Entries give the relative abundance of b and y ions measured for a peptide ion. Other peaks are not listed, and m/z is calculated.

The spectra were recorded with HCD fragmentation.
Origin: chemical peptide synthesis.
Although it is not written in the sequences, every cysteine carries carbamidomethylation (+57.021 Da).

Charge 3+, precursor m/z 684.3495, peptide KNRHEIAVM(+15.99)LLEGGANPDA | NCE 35
205.082	9	y2
302.135	100	y3
389.720	4	b6^2+
399.246	3	b3
416.178	3	y4
425.238	8	b7^2+
474.772	11	b8^2+
536.305	3	b4
548.290	37	b9^2+
604.832	35	b10^2+
661.374	21	b11^2+
665.348	8	b5
725.895	14	b12^2+
754.406	7	b13^2+
778.432	8	b6
782.917	15	b14^2+
818.435	14	b15^2+
849.469	7	b7
875.457	17	b16^2+
948.537	8	b8

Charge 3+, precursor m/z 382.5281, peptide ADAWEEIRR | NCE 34
175.119	60	y1
187.071	30	b2
222.656	26	y3^2+
287.177	19	y4^2+
331.220	3	y2
351.698	29	y5^2+
444.304	9	y3
444.738	45	y6^2+
480.257	100	y7^2+
537.770	34	y8^2+
573.347	10	y4
702.389	15	y5

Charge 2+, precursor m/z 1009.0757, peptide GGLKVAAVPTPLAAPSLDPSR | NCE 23
175.119	1	y1
356.229	4	b4
359.204	18	y3
455.298	13	b5
474.231	2	y4
526.335	11	b6
597.372	18	b7
696.440	90	b8
771.400	6	y7
793.493	1	b9
842.437	2	y8
894.541	3	b10
895.512	3	y18^2+
913.474	2	y9
1104.678	1	b12
1123.611	5	y11
1175.715	1	b13
1224.658	1	y12
1246.752	4	b14
1321.711	100	y13
1420.779	10	y14
1491.817	8	y15
1562.854	9	y16
1658.948	6	b18
1661.922	4	y17

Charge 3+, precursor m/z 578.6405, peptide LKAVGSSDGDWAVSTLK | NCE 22
147.113	6	y1
242.186	6	b2
260.197	3	y2
274.176	3	y5^2+
309.695	6	y6^2+
313.223	3	b3
361.245	6	y3
379.706	6	b8^2+
402.734	36	y7^2+
408.217	3	b9^2+
412.292	13	b4
448.277	41	y4
460.248	6	y8^2+
465.730	27	b10^2+
469.313	3	b5
488.759	4	y9^2+
546.272	4	y10^2+
547.345	85	y5
556.345	3	b6
558.770	37	b11^2+
589.788	4	y11^2+
594.288	26	b12^2+
618.382	100	y6
643.377	3	b7
643.822	8	b13^2+
661.815	5	y13^2+
687.338	2	b14^2+
711.349	4	y14^2+
746.868	5	y15^2+
758.404	8	b8
804.461	27	y7
810.915	3	y16^2+
815.426	5	b9
919.488	5	y8
930.453	36	b10
976.510	4	y9
1116.532	4	b11
1187.569	5	b12